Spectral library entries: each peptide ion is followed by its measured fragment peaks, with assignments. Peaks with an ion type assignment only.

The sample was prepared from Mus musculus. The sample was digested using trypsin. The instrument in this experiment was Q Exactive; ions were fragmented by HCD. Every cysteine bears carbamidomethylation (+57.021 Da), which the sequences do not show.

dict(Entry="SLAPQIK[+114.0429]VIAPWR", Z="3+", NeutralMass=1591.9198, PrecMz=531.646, masses=[159.091, 173.128, 175.119, 198.123, 201.123, 226.118, 229.628, 272.160, 297.155, 339.202, 342.213, 356.228, 361.197, 410.240, 441.219, 458.250, 492.293, 529.286, 581.338, 610.350, 642.371, 661.389, 680.409, 696.903, 741.439, 983.575, 1096.660, 1224.710], heights=[6, 100, 13, 4, 58, 28, 11, 9, 5, 10, 5, 5, 4, 5, 5, 40, 4, 44, 9, 4, 41, 31, 10, 8, 26, 18, 14, 5], ann=["imm. W", "a2", "y1", "internal PQ-CO", "b2", "internal PQ", "y3 2+", "b3", "internal APQ", "internal PQI", "internal K[+114.0429]V", "internal IK[+114.0429]", "y2", "internal LAPQ", "y3-NH3", "y3", "y7 2+", "y4", "internal PQIK[+114.0429]", "b6", "y5", "y10 2+", "internal PQIK[+114.0429]V", "y11 2+", "y6", "y7", "y8", "y9"])
Probability correct: 0.99

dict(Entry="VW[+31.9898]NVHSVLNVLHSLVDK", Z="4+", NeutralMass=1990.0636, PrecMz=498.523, masses=[147.113, 173.128, 201.123, 225.098, 228.134, 262.139, 318.144, 333.121, 338.182, 349.695, 361.208, 432.187, 437.250, 474.291, 487.613, 541.272, 558.650, 561.323, 569.334, 631.336, 662.382, 698.383, 721.906, 730.911, 755.344, 811.465, 1081.542], heights=[43, 19, 17, 26, 18, 48, 18, 9, 16, 39, 8, 17, 18, 9, 17, 23, 9, 59, 23, 31, 26, 100, 9, 32, 15, 45, 24], ann=["y1", "internal SL-CO", "internal SL", "internal HS", "internal LN", "y2", "b2", "internal W[+31.9898]N", "internal LHS", "y6 2+", "y3", "b3", "internal HSVL", "y4", "y13 3+", "b9 2+", "y15 3+", "y5", "y10 2+", "y16 3+", "y12 2+", "y6", "y13-H2O 2+", "y13 2+", "b6", "y7", "b9"])
Probability correct: 0.90

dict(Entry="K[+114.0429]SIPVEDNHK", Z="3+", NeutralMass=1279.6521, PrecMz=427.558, masses=[102.055, 110.071, 129.102, 147.113, 169.133, 197.128, 284.171, 312.166, 330.176, 398.214, 419.705, 425.250, 443.262, 499.256, 513.241, 624.271, 642.284, 741.351, 838.404], heights=[33, 42, 70, 29, 55, 20, 31, 19, 26, 17, 100, 28, 81, 19, 22, 32, 85, 47, 60], ann=["imm. E", "imm. H", "y1-H2O", "y1", "internal PV-CO", "internal PV", "y2", "b2-H2O", "b2", "y3", "y7 2+", "b3-H2O", "b3", "b8 2+", "y4", "y5-H2O", "y5", "y6", "y7"])
Probability correct: 0.99

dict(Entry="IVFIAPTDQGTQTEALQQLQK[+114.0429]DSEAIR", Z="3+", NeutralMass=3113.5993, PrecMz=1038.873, masses=[233.164, 247.144, 261.159, 314.133, 332.196, 359.239, 360.227, 431.264, 442.194, 445.319, 473.312, 516.353, 544.350, 575.312, 690.339, 932.477, 1060.534, 1173.621, 1277.145, 1277.634, 1286.142, 1301.684, 1321.655, 1412.704, 1429.737, 1542.816, 1613.854, 1742.901, 1843.948], heights=[23, 9, 20, 9, 19, 12, 98, 41, 7, 8, 23, 7, 14, 22, 20, 22, 28, 18, 13, 24, 100, 24, 42, 7, 27, 15, 20, 10, 14], ann=["internal FI-CO", "internal VF", "internal FI", "internal PTD", "internal FIA", "y3", "b3", "internal VFIA", "internal PTDQ", "a4", "b4", "a5", "b5", "y5", "y6", "y7", "y8", "y9", "y22-H2O 2+", "y22-NH3 2+", "y22 2+", "y10", "y23 2+", "y11-NH3", "y11", "y12", "y13", "y14", "y15"])
Probability correct: 0.98